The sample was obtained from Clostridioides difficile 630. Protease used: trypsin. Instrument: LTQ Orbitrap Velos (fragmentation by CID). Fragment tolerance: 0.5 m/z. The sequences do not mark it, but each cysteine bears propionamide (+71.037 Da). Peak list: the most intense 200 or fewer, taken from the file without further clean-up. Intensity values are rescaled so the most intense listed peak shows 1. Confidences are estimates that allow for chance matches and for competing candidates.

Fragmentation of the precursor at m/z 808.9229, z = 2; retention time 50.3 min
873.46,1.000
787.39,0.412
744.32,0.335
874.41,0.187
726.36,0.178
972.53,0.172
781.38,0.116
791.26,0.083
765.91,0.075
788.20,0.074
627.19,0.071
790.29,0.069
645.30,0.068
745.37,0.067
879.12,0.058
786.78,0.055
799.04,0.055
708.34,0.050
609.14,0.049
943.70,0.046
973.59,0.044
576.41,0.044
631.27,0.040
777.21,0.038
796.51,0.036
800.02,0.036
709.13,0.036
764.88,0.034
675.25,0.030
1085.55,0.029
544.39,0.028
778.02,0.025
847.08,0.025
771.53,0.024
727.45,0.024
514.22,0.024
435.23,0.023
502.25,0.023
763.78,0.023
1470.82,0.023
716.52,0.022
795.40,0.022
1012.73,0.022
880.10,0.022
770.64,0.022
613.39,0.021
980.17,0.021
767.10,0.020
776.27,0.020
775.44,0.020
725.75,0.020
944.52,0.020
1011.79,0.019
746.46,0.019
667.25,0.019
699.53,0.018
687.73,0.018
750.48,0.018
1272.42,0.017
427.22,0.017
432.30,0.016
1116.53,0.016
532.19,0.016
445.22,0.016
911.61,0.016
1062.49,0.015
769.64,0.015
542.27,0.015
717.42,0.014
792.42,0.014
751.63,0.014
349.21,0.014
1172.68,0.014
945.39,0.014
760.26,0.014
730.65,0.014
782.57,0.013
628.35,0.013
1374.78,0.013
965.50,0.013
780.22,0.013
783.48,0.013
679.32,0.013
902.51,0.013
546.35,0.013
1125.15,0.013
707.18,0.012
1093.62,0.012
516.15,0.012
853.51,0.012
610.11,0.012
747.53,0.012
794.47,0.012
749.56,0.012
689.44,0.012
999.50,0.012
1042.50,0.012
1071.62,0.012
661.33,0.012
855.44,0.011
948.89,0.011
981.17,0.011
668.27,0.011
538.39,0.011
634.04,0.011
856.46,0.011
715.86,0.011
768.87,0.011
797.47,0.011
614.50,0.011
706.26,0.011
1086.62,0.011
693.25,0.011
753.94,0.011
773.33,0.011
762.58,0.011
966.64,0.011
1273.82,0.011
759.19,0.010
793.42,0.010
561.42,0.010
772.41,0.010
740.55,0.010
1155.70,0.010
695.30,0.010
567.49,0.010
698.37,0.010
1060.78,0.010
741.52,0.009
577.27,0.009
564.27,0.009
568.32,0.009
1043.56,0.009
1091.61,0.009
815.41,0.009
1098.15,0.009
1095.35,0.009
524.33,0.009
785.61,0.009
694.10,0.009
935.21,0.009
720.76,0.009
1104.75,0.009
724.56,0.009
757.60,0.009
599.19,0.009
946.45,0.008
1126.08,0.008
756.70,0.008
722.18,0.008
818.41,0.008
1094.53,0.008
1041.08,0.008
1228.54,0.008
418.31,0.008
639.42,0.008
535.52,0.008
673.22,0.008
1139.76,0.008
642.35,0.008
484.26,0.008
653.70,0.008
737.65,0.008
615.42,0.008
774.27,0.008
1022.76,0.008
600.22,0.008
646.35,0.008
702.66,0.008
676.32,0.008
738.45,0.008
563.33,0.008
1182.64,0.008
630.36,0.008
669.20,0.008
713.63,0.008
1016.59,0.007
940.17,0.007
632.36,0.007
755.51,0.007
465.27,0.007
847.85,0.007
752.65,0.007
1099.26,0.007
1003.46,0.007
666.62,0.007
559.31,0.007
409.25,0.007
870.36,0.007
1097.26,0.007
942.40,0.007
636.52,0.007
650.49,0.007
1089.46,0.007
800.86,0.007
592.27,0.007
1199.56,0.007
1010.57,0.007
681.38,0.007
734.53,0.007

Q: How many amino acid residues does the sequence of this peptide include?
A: A total of 15 residues.

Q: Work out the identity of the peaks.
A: 675.25 (y6); 776.27 (y7); 873.46 (y8); 972.53 (y9); 1085.55 (y10); 645.30 (b6); 744.32 (b7); 514.22 (b5-H2O); 627.19 (b6-H2O); 726.36 (b7-H2O); 628.35 (b6-H2O 13C); 646.35 (b6 13C); 676.32 (y6 13C); 727.45 (b7-H2O 13C); 745.37 (b7 13C); 874.41 (y8 13C); 973.59 (y9 13C); 1086.62 (y10 13C)

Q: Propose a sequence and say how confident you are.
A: EISDSLVPTEQSAIK 0.99

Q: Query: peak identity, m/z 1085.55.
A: The identity of the m/z 1085.55 peak is y10: the last 10 residues (LVPTEQSAIK), charge 1+.

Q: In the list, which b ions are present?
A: b6 and b7.

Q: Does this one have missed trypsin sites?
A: No site was missed.